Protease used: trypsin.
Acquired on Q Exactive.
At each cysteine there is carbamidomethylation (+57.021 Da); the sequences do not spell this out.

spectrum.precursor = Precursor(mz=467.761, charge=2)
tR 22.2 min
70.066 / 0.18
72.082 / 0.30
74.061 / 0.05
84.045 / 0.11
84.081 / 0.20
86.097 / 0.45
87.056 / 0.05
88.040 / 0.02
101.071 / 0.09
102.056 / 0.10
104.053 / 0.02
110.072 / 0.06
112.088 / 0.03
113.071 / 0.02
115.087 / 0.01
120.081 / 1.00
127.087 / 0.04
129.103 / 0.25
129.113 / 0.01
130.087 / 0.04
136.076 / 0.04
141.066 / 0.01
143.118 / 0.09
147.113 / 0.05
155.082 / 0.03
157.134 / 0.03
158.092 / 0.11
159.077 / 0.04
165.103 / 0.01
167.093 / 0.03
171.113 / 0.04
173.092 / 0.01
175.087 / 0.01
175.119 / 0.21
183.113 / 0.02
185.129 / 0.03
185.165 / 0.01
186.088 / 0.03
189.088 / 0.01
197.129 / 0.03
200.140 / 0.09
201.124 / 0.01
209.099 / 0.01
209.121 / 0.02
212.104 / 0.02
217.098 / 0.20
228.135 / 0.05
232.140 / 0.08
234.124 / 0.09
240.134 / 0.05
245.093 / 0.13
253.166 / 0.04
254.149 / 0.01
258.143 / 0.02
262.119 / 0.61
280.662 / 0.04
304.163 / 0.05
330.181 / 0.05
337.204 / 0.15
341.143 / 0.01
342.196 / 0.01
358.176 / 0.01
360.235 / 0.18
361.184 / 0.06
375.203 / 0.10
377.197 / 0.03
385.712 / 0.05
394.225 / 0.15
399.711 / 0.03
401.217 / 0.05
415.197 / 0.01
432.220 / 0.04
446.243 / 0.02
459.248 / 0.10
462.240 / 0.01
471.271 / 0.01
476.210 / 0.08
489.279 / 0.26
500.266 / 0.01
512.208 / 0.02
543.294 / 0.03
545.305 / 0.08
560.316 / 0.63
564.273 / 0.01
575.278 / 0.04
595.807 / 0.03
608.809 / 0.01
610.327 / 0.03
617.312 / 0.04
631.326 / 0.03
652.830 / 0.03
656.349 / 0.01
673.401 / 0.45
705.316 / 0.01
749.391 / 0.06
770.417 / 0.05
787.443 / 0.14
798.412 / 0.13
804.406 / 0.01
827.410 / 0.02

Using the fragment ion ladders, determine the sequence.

The precursor's neutral mass is 933.507 Da, given m/z 467.761 and charge 2+.

y series read C-terminus first; origin at water plus a proton (19.018):
y1 175.119: +156.101 = R
y2 232.140: +57.021 = G
y3 360.235: +128.095 = K
y4 489.279: +129.044 = E
y5 560.316: +71.037 = A
y6 673.401: +113.085 = L/I
y7 787.443: +114.042 = N
Whole peptide (MH+) minus the last y ion: 147.07 = F

b series read N-terminus first; origin at a proton (1.007):
b2 262.119: +261.112 = possibly F + N
b3 375.203: +113.084 = L/I
b4 446.243: +71.040 = A
b5 575.278: +129.035 = E
End of the b ladder to MH+ - H2O: 341.23 = a gap, left open

Answer: the peptide is FNLAEKGR, with calculated mass 933.503 Da. These steps cannot tell L from I.

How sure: 99%
Peak annotations:
mz,ion
175.119,y1
232.140,y2
360.235,y3
489.279,y4
560.316,y5
280.662,y5²⁺
673.401,y6
337.204,y6²⁺
787.443,y7
394.225,y7²⁺
262.119,b2
375.203,b3
446.243,b4
575.278,b5
158.092,y1-NH3
471.271,y4-H2O
543.294,y5-NH3
770.417,y7-NH3
385.712,y7-NH3²⁺
245.093,b2-NH3
358.176,b3-NH3
234.124,a2
459.248,precursor-NH3²⁺
157.134,internal LA-CO
185.129,internal LA
200.140,internal NL-CO
228.135,internal NL
240.134,internal EK-H2O
258.143,internal EK
84.045,imm E-H2O
84.081,imm K-NH3
86.097,imm L/I
87.056,imm N
102.056,imm E
112.088,imm R-NH3
120.081,imm F
129.113,imm R